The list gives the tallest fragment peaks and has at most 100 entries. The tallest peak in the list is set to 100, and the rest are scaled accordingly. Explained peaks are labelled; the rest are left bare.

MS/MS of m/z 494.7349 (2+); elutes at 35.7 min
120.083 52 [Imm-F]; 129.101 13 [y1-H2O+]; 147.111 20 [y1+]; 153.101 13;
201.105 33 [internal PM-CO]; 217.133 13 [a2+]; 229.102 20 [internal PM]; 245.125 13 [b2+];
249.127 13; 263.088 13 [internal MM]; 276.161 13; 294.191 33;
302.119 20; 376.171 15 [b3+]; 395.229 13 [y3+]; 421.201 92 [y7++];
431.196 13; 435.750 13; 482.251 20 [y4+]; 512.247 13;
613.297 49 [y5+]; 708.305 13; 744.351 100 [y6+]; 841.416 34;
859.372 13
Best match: FPMMSTFK [0.99]
PTMs: none | Monoisotopic mass: 987.4558 Da | Organism: Escherichia coli | Measured neutral mass: 987.455 Da | Order not fixed by the main ion series: T6-F7

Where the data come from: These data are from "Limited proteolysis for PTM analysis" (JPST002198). Digest: trypsin. Spectrometer: TripleTOF 5600.